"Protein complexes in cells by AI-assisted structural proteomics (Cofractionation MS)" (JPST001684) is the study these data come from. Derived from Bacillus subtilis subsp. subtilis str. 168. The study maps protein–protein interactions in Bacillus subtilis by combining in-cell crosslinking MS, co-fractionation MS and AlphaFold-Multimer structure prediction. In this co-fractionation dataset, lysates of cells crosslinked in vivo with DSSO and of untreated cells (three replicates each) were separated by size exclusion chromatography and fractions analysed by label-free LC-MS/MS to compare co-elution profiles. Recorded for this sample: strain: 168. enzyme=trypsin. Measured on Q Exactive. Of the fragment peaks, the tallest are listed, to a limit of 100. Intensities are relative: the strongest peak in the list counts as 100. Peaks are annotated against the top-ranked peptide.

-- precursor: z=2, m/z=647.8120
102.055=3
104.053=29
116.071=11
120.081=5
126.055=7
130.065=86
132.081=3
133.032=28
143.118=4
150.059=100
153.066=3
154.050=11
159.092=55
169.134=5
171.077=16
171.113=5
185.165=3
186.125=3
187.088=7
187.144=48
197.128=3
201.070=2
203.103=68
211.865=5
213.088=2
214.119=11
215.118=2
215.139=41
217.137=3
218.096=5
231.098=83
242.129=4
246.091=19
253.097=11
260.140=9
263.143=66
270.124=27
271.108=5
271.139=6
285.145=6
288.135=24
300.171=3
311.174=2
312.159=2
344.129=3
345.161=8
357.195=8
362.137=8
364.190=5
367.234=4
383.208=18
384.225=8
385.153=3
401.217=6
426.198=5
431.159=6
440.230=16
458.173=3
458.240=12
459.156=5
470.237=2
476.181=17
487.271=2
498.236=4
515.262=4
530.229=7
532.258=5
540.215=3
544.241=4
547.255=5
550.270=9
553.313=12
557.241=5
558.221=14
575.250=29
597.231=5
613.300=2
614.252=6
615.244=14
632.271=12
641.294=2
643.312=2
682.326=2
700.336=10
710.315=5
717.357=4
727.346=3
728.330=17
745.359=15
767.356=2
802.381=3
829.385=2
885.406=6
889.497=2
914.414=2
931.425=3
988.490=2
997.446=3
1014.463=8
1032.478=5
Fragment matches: 150.059 = y1, 263.143 = y2, 364.190 = y3, 550.270 = y4, 231.098 = b2, 362.137 = b3, 476.181 = b4, 575.250 = b5, 632.271 = b6, 745.359 = b7, 1032.478 = b9, 532.258 = y4-H2O, 213.088 = b2-H2O, 344.129 = b3-H2O, 458.173 = b4-H2O, 459.156 = b4-NH3, 557.241 = b5-H2O, 558.221 = b5-NH3, 615.244 = b6-NH3, 727.346 = b7-H2O, 728.330 = b7-NH3, 914.414 = b8-NH3, 1014.463 = b9-H2O, 203.103 = a2, 547.255 = a5, 717.357 = a7, 143.118 = internal-GI-CO, 171.113 = internal-GI, 186.125 = internal-NV-CO, 187.144 = internal-TL-CO, 197.128 = internal-TL-H2O, 214.119 = internal-NV, 215.139 = internal-TL, 218.096 = internal-MN-CO, 246.091 = internal-MN, 260.140 = internal-WT-CO, 270.124 = internal-WT-H2O, 271.139 = internal-NVG, 288.135 = internal-WT, 300.171 = internal-IW, 345.161 = internal-MNV, 357.195 = internal-GIW, 383.208 = internal-IWT-H2O, 384.225 = internal-NVGI, 401.217 = internal-IWT, 458.240 = internal-GIWT, 104.053 = imm(M), 159.092 = imm(W)
Sequence: SE(+14.02)MNVGIWTLM
Confidence: 0.85
Close rivals: none of these (0.15)
Elemental formula: C57H91N13O17S2 | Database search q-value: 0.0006 | From protein: Sucrose-6-phosphate hydrolase (sacA, P07819) | Species: Bacillus subtilis | Precursor neutral mass: 1293.609 Da